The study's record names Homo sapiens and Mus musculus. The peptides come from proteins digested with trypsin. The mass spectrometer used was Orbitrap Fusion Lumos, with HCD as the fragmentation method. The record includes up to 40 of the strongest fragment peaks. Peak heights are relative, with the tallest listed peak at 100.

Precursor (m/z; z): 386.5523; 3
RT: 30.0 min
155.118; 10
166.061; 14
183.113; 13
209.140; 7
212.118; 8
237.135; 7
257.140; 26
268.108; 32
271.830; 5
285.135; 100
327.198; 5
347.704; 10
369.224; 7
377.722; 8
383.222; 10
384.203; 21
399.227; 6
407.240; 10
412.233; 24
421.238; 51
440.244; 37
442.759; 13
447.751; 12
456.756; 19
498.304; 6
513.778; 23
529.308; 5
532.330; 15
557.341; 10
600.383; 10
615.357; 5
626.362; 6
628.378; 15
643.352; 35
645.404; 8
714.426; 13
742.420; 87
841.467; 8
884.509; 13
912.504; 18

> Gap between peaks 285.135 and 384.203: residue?
The residue matching the gap of 99.068 is valine (V), residue mass 99.068.

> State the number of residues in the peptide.
Its length is 10 residues.

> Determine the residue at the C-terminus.
L/I (leucine or isoleucine).

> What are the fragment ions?
209.140 [int HV-CO]; 237.135 [int HV]; 257.140 [a2]; 285.135 [b2]; 327.198 [b5++]; 377.722 [b6++]; 384.203 [b3]; 412.233 [b7-H2O++]; 421.238 [b7++]; 447.751 [b8-H2O++]; 456.756 [b8++]; 513.778 [b9++]; 643.352 [y6-H2O]; 841.467 [b7]; 884.509 [a8]; 912.504 [b8]

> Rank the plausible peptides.
FHVLRTSANL (secure)